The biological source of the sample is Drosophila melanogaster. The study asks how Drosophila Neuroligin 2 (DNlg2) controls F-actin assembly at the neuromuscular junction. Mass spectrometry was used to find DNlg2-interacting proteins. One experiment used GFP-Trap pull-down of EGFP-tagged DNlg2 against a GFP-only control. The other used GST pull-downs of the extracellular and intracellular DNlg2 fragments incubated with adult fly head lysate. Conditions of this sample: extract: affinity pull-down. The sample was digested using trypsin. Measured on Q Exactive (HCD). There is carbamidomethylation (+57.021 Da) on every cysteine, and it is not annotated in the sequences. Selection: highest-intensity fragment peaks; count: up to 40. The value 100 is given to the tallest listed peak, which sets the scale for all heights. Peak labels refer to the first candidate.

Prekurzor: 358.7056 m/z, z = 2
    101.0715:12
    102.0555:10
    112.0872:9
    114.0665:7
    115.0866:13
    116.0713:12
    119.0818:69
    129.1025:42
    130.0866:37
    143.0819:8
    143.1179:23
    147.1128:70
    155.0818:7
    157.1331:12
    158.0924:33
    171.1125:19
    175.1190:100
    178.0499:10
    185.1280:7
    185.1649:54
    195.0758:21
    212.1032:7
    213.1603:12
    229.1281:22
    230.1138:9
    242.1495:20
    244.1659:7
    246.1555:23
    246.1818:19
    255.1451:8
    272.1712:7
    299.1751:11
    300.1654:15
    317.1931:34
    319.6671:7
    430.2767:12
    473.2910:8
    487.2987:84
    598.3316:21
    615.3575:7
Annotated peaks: y1 175.12, y2 246.16, y3 317.19, y4 430.28, y5 487.30, y6 615.36, b2 230.11, y1-NH3 158.09, y2-NH3 229.13, y3-NH3 300.17, y6-NH3 598.33, b2-H2O 212.10, int. AA-CO 115.09, int. AA 143.08, int. GL-CO 143.12, int. LA-CO 157.13, int. GL 171.11, int. LA 185.13, int. GLA 242.15, Imm-Q 101.07, Imm-R-NH3 112.09
Hits:
#1 TQGLAAR | confident
PTMs: none | Molecular formula: C29H53N11O10 | Calculated monoisotopic mass: 715.3977 Da | Precursor error: -1.4 ppm | Bonds covered: 6 of 6 | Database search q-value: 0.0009 | Organism: Drosophila melanogaster | Residues whose order the peaks leave open: none